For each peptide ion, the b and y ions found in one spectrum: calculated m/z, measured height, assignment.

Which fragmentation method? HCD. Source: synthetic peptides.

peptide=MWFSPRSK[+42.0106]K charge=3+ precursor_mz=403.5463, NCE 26
147.11, int 60 <y1>
317.22, int 20 <y2>
318.13, int 80 <b2>
329.21, int 150 <y5(2+)>
372.72, int 190 <y6(2+)>
404.25, int 30 <y3>
446.26, int 1000 <y7(2+)>
539.30, int 700 <y8(2+)>
657.40, int 230 <y5>
744.44, int 300 <y6>
891.50, int 110 <y7>

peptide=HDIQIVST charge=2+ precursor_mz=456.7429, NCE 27
120.07, int 180 <y1>
207.10, int 380 <y2>
247.62, int 80 <b4(2+)>
253.09, int 80 <b2>
304.16, int 60 <b5(2+)>
306.17, int 10 <y3>
353.70, int 30 <b6(2+)>
366.18, int 80 <b3>
397.21, int 90 <b7(2+)>
494.24, int 610 <b4>
607.32, int 1000 <b5>
706.39, int 400 <b6>
775.42, int 40 <y7>
793.42, int 50 <b7>

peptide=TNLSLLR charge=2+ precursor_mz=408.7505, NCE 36
175.12, int 750 <y1>
216.10, int 620 <b2>
288.20, int 240 <y2>
329.18, int 20 <b3>
401.29, int 460 <y3>
488.32, int 1000 <y4>
601.40, int 710 <y5>
715.45, int 150 <y6>

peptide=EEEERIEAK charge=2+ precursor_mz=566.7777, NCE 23
147.11, int 420 <y1>
218.15, int 1000 <y2>
259.09, int 230 <b2>
347.19, int 90 <y3>
437.74, int 390 <y7(2+)>
460.28, int 70 <y4>
502.26, int 290 <y8(2+)>
673.28, int 60 <b5>
745.42, int 160 <y6>
786.36, int 50 <b6>
874.46, int 260 <y7>
915.41, int 710 <b7>
986.44, int 510 <b8>

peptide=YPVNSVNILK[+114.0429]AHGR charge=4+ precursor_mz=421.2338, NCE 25
175.12, int 30 <y1>
228.13, int 120 <y5(3+)>
232.14, int 110 <y2>
261.12, int 30 <b2>
341.69, int 200 <y5(2+)>
360.19, int 50 <b3>
369.20, int 130 <y3>
398.23, int 660 <y6(2+)>
440.24, int 300 <y4>
454.77, int 370 <y7(2+)>
474.23, int 90 <b4>
503.27, int 230 <b13(3+)>
506.95, int 90 <y13(3+)>
511.80, int 1000 <y8(2+)>
561.27, int 690 <b5>
604.85, int 20 <y10(2+)>
660.34, int 70 <b6>
661.87, int 30 <y11(2+)>
682.37, int 260 <y5>
711.40, int 20 <y12(2+)>
774.38, int 130 <b7>
795.46, int 330 <y6>

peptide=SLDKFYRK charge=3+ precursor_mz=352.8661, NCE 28
147.11, int 70 <y1>
201.12, int 130 <b2>
303.21, int 50 <y2>
307.18, int 80 <y4(2+)>
371.22, int 400 <y5(2+)>
428.74, int 630 <y6(2+)>
466.28, int 340 <y3>
485.28, int 290 <y7(2+)>
613.35, int 1000 <y4>
741.44, int 100 <y5>
856.47, int 70 <y6>

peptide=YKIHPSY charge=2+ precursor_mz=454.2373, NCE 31
182.08, int 200 <y1>
269.11, int 260 <y2>
292.17, int 170 <b2>
363.70, int 100 <b6(2+)>
366.17, int 1000 <y3>
372.71, int 100 <y6(2+)>
405.25, int 130 <b3>
503.22, int 120 <y4>
542.31, int 360 <b4>
616.31, int 170 <y5>
744.40, int 320 <y6>

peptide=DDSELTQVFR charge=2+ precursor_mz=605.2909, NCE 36
175.12, int 210 <y1>
231.06, int 380 <b2>
318.09, int 130 <b3>
322.19, int 240 <y2>
421.26, int 200 <y3>
447.14, int 70 <b4>
549.31, int 290 <y4>
560.22, int 10 <b5>
650.36, int 1000 <y5>
763.45, int 750 <y6>
892.49, int 230 <y7>
979.52, int 240 <y8>

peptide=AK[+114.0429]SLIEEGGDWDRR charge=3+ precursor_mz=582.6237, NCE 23
166.11, int 100 <y2(2+)>
314.18, int 130 <b2>
316.67, int 40 <y4(2+)>
331.22, int 20 <y2>
401.21, int 30 <b3>
431.20, int 50 <y7(2+)>
495.72, int 40 <y8(2+)>
514.30, int 10 <b4>
560.24, int 60 <y9(2+)>
616.79, int 80 <y10(2+)>
627.38, int 10 <b5>
673.33, int 120 <y11(2+)>
708.33, int 10 <b12(2+)>
716.84, int 1000 <y12(2+)>
756.43, int 10 <b6>
837.91, int 20 <y13(2+)>
1415.64, int 20 <b12>

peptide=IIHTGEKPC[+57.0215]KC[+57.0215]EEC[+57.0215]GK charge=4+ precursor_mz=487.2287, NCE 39
147.11, int 390 <y1>
204.13, int 650 <y2>
227.18, int 140 <b2>
364.16, int 880 <y3>
364.23, int 280 <b3>
389.82, int 190 <y9(3+)>
391.64, int 40 <y6(2+)>
432.52, int 40 <y10(3+)>
455.69, int 120 <y7(2+)>
475.54, int 70 <y11(3+)>
493.21, int 410 <y4>
494.54, int 50 <y12(3+)>
528.23, int 150 <y13(3+)>
535.71, int 320 <y8(2+)>
573.91, int 350 <y14(3+)>
584.23, int 1000 <y9(2+)>
622.25, int 410 <y5>
648.28, int 250 <y10(2+)>
651.35, int 60 <b6>
712.80, int 30 <y11(2+)>
741.31, int 340 <y12(2+)>
782.28, int 810 <y6>
791.84, int 530 <y13(2+)>
910.38, int 410 <y7>
1070.41, int 250 <y8>
1167.46, int 750 <y9>

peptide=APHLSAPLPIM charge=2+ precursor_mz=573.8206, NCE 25
150.06, int 110 <y1>
263.14, int 20 <y2>
337.68, int 30 <b7(2+)>
360.20, int 650 <y3>
394.23, int 100 <b8(2+)>
419.24, int 30 <b4>
442.75, int 1000 <b9(2+)>
499.30, int 150 <b10(2+)>
506.27, int 30 <b5>
570.33, int 30 <y5>
577.31, int 100 <b6>
674.36, int 20 <b7>
787.45, int 710 <b8>
997.58, int 100 <b10>

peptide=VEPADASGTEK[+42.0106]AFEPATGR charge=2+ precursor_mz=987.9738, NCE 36
175.12, int 70 <y1>
229.12, int 100 <b2>
232.14, int 50 <y2>
326.17, int 10 <b3>
333.19, int 70 <y3>
404.23, int 40 <y4>
501.28, int 1000 <y5>
630.32, int 180 <y6>
777.39, int 300 <y7>
848.43, int 380 <y8>
1018.53, int 300 <y9>
1147.57, int 190 <y10>
1248.62, int 130 <y11>
1305.64, int 380 <y12>
1392.68, int 360 <y13>
1463.71, int 190 <y14>
1578.74, int 140 <y15>
1649.78, int 60 <y16>
1746.83, int 70 <y17>

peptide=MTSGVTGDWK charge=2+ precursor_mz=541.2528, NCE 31
147.11, int 90 <y1>
233.10, int 260 <b2>
333.19, int 450 <y2>
377.15, int 20 <b4>
425.21, int 20 <y8(2+)>
448.22, int 80 <y3>
505.24, int 160 <y4>
606.29, int 420 <y5>
705.36, int 100 <y6>
762.38, int 280 <y7>
849.41, int 1000 <y8>
950.46, int 430 <y9>

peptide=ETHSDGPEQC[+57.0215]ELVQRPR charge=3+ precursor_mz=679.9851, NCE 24
272.17, int 83 <y2>
368.16, int 111 <b3>
384.75, int 56 <y6(2+)>
455.19, int 56 <b4>
529.28, int 14 <y8(2+)>
570.22, int 69 <b5>
593.31, int 56 <y9(2+)>
706.36, int 97 <y11(2+)>
734.87, int 639 <y12(2+)>
792.38, int 361 <y13(2+)>
835.90, int 1000 <y14(2+)>
904.43, int 125 <y15(2+)>